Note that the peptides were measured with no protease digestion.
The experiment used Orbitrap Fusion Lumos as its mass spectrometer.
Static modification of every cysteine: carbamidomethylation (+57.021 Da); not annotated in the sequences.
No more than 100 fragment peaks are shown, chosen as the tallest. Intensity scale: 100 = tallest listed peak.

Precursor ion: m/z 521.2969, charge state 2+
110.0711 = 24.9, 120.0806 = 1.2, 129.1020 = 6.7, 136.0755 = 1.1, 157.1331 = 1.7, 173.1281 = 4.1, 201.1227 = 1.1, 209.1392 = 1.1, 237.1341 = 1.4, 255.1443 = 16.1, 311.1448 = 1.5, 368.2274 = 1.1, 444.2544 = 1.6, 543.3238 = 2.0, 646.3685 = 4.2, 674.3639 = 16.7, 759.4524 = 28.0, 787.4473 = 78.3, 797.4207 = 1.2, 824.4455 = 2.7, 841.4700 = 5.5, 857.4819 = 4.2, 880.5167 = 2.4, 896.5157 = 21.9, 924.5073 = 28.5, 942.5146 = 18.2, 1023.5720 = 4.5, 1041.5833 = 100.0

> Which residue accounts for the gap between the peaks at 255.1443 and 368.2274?
Gap: 113.0831 | Match: leucine or isoleucine (L/I) | Residue mass: 113.0841

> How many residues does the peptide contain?
9 residues.

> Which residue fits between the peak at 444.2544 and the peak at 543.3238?
The observed gap, 99.0694, agrees with the residue mass of valine (V), 99.0684.

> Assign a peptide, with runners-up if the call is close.
1. SLSRVMIHV (secure)

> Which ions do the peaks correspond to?
255.1443 (y2+), 368.2274 (y3+), 841.4700 (y7+), 201.1227 (b2+), 444.2544 (b4+), 543.3238 (b5+), 674.3639 (b6+), 787.4473 (b7+), 924.5073 (b8+), 237.1341 (y2-H2O+), 824.4455 (y7-NH3+), 173.1281 (a2+), 646.3685 (a6+), 759.4524 (a7+), 896.5157 (a8+), 1041.5833 (p+), 110.0711 (Imm-H)

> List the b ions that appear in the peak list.
b2, b4, b5, b6, b7 and b8.

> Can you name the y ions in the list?
y2, y3 and y7.